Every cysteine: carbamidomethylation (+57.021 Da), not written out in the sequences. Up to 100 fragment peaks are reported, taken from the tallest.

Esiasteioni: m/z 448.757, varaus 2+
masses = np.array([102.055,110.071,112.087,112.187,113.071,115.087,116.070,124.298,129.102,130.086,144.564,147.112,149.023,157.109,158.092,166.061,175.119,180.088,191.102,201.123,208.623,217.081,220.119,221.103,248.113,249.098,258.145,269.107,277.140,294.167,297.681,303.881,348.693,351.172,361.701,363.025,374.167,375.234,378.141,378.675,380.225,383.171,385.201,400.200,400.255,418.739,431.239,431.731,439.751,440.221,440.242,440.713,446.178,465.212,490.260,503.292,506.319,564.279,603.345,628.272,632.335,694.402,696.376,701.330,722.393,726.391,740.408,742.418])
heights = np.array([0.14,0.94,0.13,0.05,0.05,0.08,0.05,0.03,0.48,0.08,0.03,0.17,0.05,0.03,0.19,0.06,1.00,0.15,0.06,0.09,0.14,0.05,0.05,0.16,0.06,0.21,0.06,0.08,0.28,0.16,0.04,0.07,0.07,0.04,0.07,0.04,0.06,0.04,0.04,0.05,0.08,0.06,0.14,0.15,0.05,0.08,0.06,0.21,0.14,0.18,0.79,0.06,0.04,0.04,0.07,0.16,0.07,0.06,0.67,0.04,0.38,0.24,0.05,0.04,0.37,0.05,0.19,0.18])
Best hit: HRLVSER
Probability correct: 70%
Runners-up: nothing close
Measured neutral mass: 895.499 Da
Fragment matches: {"175.12": "y1+", "110.07": "imm H", "440.24": "precursor-NH3++", "603.35": "y5+", "722.39": "b6+", "277.14": "b2-NH3+", "694.40": "a6+", "158.09": "y1-NH3+", "742.42": "y6-NH3+", "294.17": "b2+", "439.75": "precursor-H2O++", "102.06": "imm E", "112.09": "imm R-NH3", "380.23": "y6++", "361.70": "b6++", "490.26": "y4+", "506.32": "b4+", "374.17": "y3-NH3+", "217.08": "int. SE", "157.11": "y1-H2O+"}

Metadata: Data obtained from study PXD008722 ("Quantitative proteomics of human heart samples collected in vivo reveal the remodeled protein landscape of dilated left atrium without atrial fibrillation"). This one is from Homo sapiens. Sample details: material: right atrium biopsy; clinical group: mitral valve regurgitation; fraction: 5. Digestion was done with trypsin. Measured on Q Exactive (HCD).